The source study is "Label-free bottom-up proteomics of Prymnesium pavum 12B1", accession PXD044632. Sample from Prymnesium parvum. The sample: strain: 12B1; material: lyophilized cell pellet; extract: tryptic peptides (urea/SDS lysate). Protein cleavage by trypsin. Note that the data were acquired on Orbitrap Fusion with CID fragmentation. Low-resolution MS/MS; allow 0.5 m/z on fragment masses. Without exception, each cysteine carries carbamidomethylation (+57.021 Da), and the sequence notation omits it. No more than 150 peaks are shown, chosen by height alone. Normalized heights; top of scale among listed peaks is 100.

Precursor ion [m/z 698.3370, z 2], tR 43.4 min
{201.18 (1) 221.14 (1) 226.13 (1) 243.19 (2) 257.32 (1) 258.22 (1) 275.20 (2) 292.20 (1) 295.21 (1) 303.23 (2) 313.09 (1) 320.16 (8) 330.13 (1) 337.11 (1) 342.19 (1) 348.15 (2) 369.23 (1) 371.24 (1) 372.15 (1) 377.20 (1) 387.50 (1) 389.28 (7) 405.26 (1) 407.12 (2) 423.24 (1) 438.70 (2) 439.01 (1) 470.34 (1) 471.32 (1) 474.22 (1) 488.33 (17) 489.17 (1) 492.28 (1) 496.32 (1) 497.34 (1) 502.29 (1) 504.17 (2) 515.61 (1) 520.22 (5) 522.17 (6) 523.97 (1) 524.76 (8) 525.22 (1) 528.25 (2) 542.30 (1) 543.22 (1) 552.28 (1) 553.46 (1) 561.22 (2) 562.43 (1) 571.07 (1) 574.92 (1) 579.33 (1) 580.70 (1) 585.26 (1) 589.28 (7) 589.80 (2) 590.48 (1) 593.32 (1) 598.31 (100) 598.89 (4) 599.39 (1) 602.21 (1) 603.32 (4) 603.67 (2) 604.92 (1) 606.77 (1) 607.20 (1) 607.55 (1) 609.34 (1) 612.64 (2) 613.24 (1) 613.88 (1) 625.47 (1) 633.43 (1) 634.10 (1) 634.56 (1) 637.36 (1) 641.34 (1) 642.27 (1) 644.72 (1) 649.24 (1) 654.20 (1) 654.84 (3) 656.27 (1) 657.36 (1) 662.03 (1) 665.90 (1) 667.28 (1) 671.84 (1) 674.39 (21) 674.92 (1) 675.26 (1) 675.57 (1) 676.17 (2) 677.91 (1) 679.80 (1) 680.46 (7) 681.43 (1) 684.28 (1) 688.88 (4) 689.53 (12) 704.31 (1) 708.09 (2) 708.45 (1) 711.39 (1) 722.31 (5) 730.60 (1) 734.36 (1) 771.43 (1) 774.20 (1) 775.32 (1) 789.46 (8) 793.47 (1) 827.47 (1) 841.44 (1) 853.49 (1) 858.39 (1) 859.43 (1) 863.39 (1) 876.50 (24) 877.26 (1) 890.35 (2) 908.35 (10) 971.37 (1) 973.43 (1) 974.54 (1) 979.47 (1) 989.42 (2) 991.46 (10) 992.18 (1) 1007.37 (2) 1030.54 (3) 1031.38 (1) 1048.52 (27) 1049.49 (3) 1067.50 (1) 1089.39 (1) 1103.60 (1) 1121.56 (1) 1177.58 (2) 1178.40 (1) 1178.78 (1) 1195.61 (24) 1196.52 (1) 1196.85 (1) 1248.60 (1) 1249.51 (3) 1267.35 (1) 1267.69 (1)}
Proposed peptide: SIFGDSDADVNKK
Est. probability: 0.99
Modified residues: none
Chemical formula: C59H94N16O23
Calculated monoisotopic mass: 1394.6678 Da
Precursor error: -6.0 ppm
Bonds covered: 12 of 12
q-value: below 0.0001
Species: Prymnesium parvum
Precursor neutral mass: 1394.659 Da
What each peak is: 275.20 y2, 320.16 a3, 389.28 y3, 438.70 y8 2+, 488.33 y4, 489.17 y4 isotope, 520.22 b5, 524.76 y10 2+, 589.28 b6-H2O, 598.31 y11 2+, 603.32 y5, 654.84 y12 2+, 674.39 y6, 689.53 parent-H2O 2+, 722.31 b7, 789.46 y7, 876.50 y8, 890.35 b9-H2O, 908.35 b9, 991.46 y9, 1007.37 b10, 1030.54 y10-H2O, 1031.38 y10-H2O isotope, 1048.52 y10, 1049.49 y10 isotope, 1177.58 y11-H2O, 1178.40 y11-H2O isotope, 1195.61 y11, 1196.52 y11 isotope, 1249.51 b12